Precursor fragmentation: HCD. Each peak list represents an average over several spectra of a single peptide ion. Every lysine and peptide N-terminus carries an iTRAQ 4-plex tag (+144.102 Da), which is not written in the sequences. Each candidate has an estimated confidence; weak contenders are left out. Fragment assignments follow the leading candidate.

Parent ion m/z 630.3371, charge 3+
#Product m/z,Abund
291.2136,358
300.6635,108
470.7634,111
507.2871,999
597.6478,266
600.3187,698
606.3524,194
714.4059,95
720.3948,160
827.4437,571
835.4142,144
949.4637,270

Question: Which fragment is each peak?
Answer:
291.21 y1
507.29 y3
600.32 b4
606.35 y4
720.39 y5
827.44 b6
835.41 y6
949.46 y7

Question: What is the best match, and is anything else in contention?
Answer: NLNNININDNVSEK, probability 99%

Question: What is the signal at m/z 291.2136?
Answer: The identity of the m/z 291.2136 peak is y1: the last residue (K), charge 1+.

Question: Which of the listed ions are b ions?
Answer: b4 and b6.

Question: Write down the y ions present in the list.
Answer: y1, y3, y4, y5, y6 and y7.